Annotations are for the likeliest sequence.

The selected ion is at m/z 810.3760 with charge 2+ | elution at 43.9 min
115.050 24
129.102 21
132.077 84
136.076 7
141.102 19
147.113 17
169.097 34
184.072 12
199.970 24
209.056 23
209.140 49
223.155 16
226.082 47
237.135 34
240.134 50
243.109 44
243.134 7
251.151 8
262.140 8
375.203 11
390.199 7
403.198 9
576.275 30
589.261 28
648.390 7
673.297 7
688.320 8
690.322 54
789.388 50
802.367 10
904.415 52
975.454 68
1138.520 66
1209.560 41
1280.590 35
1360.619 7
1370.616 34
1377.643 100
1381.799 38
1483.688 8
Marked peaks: y1 147.113; y2 262.140; y3 390.199; y4 576.275; y5 690.322; y6 789.388; y7 904.415; y8 975.454; y9 1138.520; y10 1209.560; y11 1280.590; y12 1377.643; b2 243.109; y1-H2O 129.102; y5-NH3 673.297; y12-NH3 1360.619; b2-NH3 226.082; int PA-CO 141.102; int PA 169.097; int PAA 240.134; int PAAY 403.198; int PAAYAD 589.261; imm. Y 136.076
Proposed peptide: NQPAAYADVNWQDK
Assignment confidence: confident
Modifications: none
Explained intensity: 67%
Bonds covered: 12 of 13
Protein: Acetyltransferase, GNAT family (FUT82_00165, A0A0B7GYB2)
Neutral mass: 1618.737 Da
Order not fixed by the main ion series: N1-Q2

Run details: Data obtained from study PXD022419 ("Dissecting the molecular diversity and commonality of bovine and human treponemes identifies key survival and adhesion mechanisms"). Conditions of this sample: organism: Treponema phagedenis; material: cell pellet. Digestion of the proteins employed trypsin. Data acquired on Q Exactive.